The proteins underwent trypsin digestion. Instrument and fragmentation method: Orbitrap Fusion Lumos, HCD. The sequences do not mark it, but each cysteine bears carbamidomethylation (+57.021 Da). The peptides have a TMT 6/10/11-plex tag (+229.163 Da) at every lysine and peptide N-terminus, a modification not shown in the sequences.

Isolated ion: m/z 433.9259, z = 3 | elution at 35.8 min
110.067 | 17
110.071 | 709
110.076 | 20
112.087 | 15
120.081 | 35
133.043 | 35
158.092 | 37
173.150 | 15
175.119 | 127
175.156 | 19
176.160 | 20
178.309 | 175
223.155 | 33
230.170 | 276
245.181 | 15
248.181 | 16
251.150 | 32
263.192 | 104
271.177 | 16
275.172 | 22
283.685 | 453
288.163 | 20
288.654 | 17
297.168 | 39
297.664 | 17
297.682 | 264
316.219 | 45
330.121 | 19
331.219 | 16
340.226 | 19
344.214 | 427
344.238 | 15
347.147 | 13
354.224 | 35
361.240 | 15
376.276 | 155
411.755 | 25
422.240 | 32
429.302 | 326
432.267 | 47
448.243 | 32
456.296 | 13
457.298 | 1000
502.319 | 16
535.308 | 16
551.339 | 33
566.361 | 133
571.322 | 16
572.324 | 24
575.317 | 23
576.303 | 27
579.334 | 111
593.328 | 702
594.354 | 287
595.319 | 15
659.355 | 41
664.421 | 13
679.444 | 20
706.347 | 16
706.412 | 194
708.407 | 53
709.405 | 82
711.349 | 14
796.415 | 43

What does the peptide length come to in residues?
7 residues in total.

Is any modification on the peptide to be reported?
The answer is no.

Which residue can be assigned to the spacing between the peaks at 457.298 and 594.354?
Observed difference: 137.056. Matching residue: histidine (H). Residue mass: 137.059.

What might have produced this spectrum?
NLHLCGK, 0.98

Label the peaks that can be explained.
110.071 = imm(H), 133.043 = imm(C(cam)), 223.155 = int. LH-CO, 230.170 = cleaved tag, 251.150 = int. LH, 288.654 = y3-NH3 2+, 297.168 = y3 2+, 297.682 = b3 2+, 316.219 = a1, 344.214 = b1, 354.224 = b4 2+, 376.276 = y1, 422.240 = y5 2+, 429.302 = a2, 457.298 = b2, 566.361 = a3, 575.317 = y3-H2O, 576.303 = y3-NH3, 593.328 = y3, 594.354 = b3, 706.412 = y4

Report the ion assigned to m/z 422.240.
m/z 422.240 is identified as y5 2+, representing the last 5 residues (HLCGK), charge 2+.

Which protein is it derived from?
(thale cress) hypothetical protein (At5g41050, A0A178UR30), residues 166 to 172.

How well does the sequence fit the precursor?
Theoretical m/z = 433.9251, thus error = +1.8 ppm.